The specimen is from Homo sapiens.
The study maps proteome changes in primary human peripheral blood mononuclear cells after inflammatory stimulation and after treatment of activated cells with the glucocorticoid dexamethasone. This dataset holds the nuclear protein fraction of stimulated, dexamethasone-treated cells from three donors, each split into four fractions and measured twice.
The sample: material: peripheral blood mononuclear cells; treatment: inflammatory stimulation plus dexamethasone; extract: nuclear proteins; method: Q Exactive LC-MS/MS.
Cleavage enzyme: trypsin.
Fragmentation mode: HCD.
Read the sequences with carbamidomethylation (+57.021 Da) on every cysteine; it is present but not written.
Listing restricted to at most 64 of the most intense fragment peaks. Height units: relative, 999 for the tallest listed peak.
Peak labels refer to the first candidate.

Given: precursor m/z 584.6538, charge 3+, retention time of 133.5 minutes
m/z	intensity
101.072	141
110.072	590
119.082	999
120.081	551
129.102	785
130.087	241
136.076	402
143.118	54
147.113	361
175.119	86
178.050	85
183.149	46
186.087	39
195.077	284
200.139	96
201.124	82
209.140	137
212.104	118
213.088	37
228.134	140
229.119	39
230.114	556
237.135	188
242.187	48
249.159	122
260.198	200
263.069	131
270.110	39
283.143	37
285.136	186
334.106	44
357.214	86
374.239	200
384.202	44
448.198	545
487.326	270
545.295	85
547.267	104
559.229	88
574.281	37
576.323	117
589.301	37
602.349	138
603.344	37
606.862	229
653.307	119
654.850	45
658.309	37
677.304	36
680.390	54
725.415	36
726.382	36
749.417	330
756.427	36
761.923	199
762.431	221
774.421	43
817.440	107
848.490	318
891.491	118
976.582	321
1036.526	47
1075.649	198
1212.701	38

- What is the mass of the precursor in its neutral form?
  Result 1750.940 Da; calc: (m/z − 1.00728) × 3.

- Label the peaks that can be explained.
  Imm-Q (101.072), Imm-H (110.072), Imm-F (120.081), y1-H2O+ (129.102), y1-NH3+ (130.087), Imm-Y (136.076), y1+ (147.113), internal IN-CO (200.139), internal DI-CO (201.124), internal HV-CO (209.140), b2-H2O+ (212.104), b2-NH3+ (213.088), internal IN (228.134), internal DI (229.119), b2+ (230.114), internal HV (237.135), y2-H2O+ (242.187), y2+ (260.198), internal FH (285.136), y3-NH3+ (357.214), y3+ (374.239), internal FHV (384.202), internal YFH (448.198), y4+ (487.326), internal YFHV (547.267), y5+ (602.349), y10++ (606.862), b5+ (677.304), y11++ (680.390), y6+ (749.417), y12++ (761.923), y12++ 13C (762.431), y13-NH3++ (817.440), y7+ (848.490), y8+ (976.582), y9+ (1075.649), y10+ (1212.701)

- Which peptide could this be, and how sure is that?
    TQYFHVKVFDINLK (very strong)

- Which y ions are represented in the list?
  y1, y2, y3, y4, y5, y6, y7, y8, y9, y10, y11 and y12.

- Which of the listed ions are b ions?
  b2 and b5.

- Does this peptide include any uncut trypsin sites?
  1 missed: after K7.

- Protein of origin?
  Myeloid cell nuclear differentiation antigen (MNDA, P41218), residues 244 to 257.